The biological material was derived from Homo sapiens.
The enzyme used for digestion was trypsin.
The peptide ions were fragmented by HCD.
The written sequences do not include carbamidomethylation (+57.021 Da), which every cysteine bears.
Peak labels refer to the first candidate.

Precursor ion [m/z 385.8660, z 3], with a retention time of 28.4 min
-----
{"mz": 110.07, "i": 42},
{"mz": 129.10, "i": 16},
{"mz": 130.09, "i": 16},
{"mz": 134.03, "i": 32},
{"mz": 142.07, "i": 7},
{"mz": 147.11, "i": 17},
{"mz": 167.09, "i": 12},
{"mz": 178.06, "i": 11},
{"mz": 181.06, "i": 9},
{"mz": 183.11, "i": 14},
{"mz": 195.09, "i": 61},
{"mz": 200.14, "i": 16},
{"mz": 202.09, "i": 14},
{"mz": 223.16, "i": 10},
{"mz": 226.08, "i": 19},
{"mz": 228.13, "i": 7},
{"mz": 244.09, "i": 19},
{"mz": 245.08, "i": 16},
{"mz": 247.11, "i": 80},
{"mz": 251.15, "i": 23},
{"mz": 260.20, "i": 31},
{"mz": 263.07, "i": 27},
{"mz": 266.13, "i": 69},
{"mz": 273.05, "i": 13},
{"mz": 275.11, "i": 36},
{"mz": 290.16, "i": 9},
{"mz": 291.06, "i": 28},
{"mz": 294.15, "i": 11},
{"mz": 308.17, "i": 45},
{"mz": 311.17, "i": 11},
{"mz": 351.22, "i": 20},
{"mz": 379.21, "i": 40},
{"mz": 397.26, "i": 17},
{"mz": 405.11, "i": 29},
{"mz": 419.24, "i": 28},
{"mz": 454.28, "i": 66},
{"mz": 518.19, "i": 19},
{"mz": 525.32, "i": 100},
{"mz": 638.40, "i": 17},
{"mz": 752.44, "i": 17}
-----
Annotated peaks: 525.32 = y5 | 266.13 = AGH internal | 454.28 = y4 | 308.17 = GHL internal | 110.07 = imm H | 379.21 = IAGH internal | 260.20 = y2 | 405.11 = CEN[+0.9840] internal | 518.19 = b4 | 638.40 = y6 | 147.11 = y1 | 397.26 = y3 | 130.09 = y1-NH3 | 129.10 = y1-H2O
Top hit: LCEN[+0.9840]IAGHLK, very strong
PTMs: deamidation on N4; Precursor mass error: +0.7 ppm; Matched intensity: 49%; Cleavages seen: 6 of 9; Organism: Homo sapiens; Order taken from the database: L1-N4